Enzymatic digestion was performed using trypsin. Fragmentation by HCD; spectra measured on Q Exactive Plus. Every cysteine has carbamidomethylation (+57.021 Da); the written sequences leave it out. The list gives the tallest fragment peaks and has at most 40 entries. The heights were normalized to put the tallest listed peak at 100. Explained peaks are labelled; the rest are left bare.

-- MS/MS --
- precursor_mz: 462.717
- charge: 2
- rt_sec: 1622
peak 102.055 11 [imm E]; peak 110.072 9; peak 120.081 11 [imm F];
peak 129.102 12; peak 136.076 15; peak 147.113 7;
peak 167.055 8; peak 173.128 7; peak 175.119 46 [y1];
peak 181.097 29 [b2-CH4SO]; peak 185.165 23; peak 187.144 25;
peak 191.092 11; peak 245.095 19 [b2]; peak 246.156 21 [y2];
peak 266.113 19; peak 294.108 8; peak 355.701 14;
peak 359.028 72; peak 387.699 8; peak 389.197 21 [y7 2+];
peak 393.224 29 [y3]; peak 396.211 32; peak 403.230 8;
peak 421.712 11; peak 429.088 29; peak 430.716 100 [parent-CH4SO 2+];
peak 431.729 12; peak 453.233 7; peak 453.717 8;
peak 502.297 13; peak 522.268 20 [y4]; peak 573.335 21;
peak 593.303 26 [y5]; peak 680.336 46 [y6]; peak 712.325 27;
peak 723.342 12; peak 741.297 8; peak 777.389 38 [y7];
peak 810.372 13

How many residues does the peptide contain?
A total of 8 residues.

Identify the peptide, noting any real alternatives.
M[Oxidation]PSAEFAR
P(correct): 0.99

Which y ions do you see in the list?
y1, y2, y3, y4, y5, y6 and y7.

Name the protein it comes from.
DNA sliding clamp PCNA (AXG93_1823s1010, A0A176VWJ6), residues 280 to 287.

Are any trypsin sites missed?
Missed cleavages: none.